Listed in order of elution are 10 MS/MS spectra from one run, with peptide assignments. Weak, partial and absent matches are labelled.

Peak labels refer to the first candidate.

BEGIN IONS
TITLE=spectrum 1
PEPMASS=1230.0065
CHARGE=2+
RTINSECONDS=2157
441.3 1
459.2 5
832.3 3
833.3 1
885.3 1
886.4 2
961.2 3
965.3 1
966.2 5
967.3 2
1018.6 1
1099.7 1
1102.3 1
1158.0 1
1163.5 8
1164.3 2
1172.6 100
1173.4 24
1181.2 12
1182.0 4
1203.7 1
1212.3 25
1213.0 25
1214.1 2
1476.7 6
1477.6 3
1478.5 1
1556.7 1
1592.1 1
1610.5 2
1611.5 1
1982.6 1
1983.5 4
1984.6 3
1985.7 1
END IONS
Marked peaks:
* 441.3 = b4-H3PO4
* 459.2 = y4
* 832.3 = y7
* 833.3 = y7 isotope
* 885.3 = b8-H3PO4
* 961.2 = y18++
* 965.3 = b8-H2O
* 966.2 = b8-NH3
* 967.3 = b8-NH3 isotope
* 1181.2 = precursor-H3PO4++
* 1212.3 = a11
* 1476.7 = y14
* 1477.6 = y14 isotope
* 1610.5 = b15-NH3
* 1611.5 = b15-NH3 isotope
* 1982.6 = b18-H2O
* 1983.5 = b18-NH3
* 1984.6 = b18-NH3 isotope
Potential peptides:
1. QKS(ph)DAEEDGVTGSQDEEDSKPK (good, 85%)
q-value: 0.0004

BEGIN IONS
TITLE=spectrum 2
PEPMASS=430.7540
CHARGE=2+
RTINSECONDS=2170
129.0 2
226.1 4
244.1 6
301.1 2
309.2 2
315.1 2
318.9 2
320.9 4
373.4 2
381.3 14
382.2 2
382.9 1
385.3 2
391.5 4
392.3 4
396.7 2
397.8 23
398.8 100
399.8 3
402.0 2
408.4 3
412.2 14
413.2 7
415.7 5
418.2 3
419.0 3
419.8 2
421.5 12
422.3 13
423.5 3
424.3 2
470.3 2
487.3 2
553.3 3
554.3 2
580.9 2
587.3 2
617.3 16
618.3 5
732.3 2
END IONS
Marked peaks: none made
Potential peptides: no peptide assigned

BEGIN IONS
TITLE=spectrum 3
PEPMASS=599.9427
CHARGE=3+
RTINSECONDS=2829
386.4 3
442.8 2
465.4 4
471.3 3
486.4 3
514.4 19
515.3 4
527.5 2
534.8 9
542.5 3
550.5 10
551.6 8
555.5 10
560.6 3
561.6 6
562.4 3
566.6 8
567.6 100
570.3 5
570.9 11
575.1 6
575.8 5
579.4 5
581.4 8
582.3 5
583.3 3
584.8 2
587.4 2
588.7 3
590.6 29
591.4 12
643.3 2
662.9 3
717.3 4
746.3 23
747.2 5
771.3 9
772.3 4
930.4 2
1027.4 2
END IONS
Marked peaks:
* 465.4 = y8-H3PO4++
* 514.4 = b4 or y8++
* 567.6 = precursor-H3PO4+++
* 581.4 = b10-H3PO4++
* 643.3 = b5
* 771.3 = b6
* 930.4 = y7
* 1027.4 = y8
Potential peptides:
1. RLEDEQPPT(ph)LS(ph)PKK (good, 90%)
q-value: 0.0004

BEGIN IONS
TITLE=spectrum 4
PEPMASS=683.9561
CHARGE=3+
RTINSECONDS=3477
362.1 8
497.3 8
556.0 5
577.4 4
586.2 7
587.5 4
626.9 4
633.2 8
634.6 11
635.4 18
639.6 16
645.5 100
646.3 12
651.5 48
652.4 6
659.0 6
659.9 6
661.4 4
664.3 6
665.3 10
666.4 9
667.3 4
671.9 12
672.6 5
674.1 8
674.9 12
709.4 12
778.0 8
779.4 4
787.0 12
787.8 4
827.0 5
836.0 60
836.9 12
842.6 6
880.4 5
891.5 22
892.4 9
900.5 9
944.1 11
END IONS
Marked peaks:
* 362.1 = b3-H2O
* 587.5 = b10-H3PO4++
* 633.2 = b5
* 651.5 = precursor-H3PO4+++
* 664.3 = y6
* 709.4 = y12++
* 779.4 = y7
* 836.0 = y14++
* 880.4 = y8
* 891.5 = y15-H2O++
* 900.5 = y15++
* 944.1 = y16++
Potential peptides:
1. YSEPRPWS(ph)STDSDSSLR (tentative, 55%)
2. YSEPRPWSS(ph)TDSDSSLR (tentative, 40%)
The doubt is over which residue is modified.

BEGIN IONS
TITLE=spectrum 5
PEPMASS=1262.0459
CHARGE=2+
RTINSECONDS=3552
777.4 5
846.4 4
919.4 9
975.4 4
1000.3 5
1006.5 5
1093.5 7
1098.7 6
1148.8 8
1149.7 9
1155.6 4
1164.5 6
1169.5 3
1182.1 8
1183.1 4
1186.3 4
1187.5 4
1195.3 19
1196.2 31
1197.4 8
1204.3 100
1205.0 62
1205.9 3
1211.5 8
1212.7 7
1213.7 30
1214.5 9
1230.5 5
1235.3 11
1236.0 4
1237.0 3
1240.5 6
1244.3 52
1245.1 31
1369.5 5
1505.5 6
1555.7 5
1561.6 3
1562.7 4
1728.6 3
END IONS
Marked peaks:
* 777.4 = b7-H2O
* 1000.3 = y9
* 1098.7 = y19++
* 1196.2 = y11
* 1505.5 = b13-H2O
* 1561.6 = y14
* 1728.6 = y15
Potential peptides:
1. EPTKPLES(ph)PTS(ph)PVSNETTSSFK (speculative, 35%)
2. EPTKPLES(ph)PT(ph)SPVSNETTSSFK (speculative, 10%)
The doubt is over which residue is modified.

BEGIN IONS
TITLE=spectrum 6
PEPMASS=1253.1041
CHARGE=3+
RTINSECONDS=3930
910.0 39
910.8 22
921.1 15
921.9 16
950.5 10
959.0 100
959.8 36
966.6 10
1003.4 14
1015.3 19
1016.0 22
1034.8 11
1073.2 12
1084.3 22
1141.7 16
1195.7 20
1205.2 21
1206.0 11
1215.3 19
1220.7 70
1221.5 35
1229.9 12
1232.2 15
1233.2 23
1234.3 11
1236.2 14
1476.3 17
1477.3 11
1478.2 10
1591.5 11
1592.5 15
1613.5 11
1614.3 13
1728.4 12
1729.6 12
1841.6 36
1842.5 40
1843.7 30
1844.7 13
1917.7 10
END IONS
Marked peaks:
* 921.1 = b16++
* 959.0 = y17++
* 966.6 = y18-H3PO4++
* 1003.4 = y8
* 1015.3 = y18++
* 1034.8 = b18++
* 1073.2 = y19++ or y20-H3PO4++
* 1084.3 = b19++
* 1141.7 = b20++
* 1205.2 = b22++
* 1215.3 = y10-H2O
* 1220.7 = precursor-H3PO4+++
* 1233.2 = y10
* 1234.3 = y10 isotope
* 1476.3 = y13
* 1477.3 = y13 isotope
* 1591.5 = y14
* 1592.5 = y15-H3PO4
* 1613.5 = b14
* 1614.3 = b14 isotope
* 1728.4 = b15
* 1729.6 = b15 isotope
* 1841.6 = b16
* 1842.5 = b16 isotope
Potential peptides:
1. FSEM(ox)M(ox)DHMGGDEDVDLPEVDGADDDSQDS(ph)DDEK (speculative, 30%)
2. FSEM(ox)M(ox)DHMGGDEDVDLPEVDGADDDS(ph)QDSDDEK (speculative, 25%)
3. FSEM(ox)MDHM(ox)GGDEDVDLPEVDGADDDS(ph)QDSDDEK (speculative, 20%)
4. FSEMM(ox)DHM(ox)GGDEDVDLPEVDGADDDS(ph)QDSDDEK (speculative, 20%)
The doubt is over which residue is modified.

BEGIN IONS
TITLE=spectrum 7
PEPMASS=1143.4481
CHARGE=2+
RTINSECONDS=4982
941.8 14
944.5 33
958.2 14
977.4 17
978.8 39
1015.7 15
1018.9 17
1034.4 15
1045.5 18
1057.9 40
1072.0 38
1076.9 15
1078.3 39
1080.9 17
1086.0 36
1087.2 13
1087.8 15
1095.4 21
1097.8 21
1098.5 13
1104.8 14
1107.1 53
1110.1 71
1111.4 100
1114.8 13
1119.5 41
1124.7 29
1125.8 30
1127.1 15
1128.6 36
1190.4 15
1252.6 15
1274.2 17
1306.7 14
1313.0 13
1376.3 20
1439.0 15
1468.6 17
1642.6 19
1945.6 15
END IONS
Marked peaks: none made
Potential peptides: no reliable match

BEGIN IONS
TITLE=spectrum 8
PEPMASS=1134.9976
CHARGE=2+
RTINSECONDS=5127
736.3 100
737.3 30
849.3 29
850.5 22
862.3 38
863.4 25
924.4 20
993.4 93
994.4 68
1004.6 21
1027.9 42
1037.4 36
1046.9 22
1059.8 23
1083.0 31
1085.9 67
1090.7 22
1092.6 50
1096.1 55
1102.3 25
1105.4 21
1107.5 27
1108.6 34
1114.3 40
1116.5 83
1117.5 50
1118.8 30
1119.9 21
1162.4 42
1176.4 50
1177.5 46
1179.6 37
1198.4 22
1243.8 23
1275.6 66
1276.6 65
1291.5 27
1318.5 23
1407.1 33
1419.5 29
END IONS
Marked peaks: none made
Potential peptides: none found

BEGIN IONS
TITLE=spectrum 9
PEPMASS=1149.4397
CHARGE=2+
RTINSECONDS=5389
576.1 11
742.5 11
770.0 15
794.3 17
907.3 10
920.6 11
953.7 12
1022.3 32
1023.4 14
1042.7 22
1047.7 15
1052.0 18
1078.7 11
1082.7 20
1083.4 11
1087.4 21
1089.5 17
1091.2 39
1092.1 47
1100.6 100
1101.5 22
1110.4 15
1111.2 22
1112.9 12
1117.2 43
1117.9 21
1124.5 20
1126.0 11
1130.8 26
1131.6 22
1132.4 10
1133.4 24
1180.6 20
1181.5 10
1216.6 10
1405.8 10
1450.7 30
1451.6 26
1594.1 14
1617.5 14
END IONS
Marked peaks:
* 576.1 = y5 or b5-H2O
* 794.3 = y7
* 907.3 = y8
* 1022.3 = y9
* 1023.4 = y9 isotope
* 1100.6 = precursor-H3PO4++
* 1133.4 = y10-H2O
* 1450.7 = y13
* 1451.6 = y13 isotope
* 1617.5 = y14
Potential peptides:
1. S(ph)PESLSS(ph)PAMEDLAM(ox)EWGGK (tentative, 60%)
2. S(ph)PESLS(ph)SPAMEDLAM(ox)EWGGK (speculative, 15%)
3. S(ph)PES(ph)LSSPAMEDLAM(ox)EWGGK (speculative, 5%)
4. SPES(ph)LSS(ph)PAMEDLAM(ox)EWGGK (speculative, 5%)
The doubt is over which residue is modified.

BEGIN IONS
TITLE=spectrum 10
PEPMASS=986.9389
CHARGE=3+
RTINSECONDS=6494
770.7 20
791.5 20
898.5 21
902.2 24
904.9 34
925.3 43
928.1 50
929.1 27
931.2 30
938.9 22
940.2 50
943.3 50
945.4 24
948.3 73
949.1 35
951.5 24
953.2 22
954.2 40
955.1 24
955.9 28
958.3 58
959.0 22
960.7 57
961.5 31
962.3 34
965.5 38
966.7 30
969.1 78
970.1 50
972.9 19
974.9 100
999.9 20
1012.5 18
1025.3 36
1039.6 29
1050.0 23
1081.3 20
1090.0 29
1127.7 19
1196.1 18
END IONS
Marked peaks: none made
Potential peptides: none found

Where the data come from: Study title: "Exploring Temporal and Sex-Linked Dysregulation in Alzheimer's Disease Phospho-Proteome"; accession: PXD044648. Sample origin: Mus musculus. The sample: material: hippocampus; time: 9 months of age; extract: TiO2-enriched phosphopeptides. For digestion, trypsin was used. Instrument: LTQ Orbitrap Elite (fragmentation by CID). Fragment masses are of low resolution, good to about 0.5 m/z.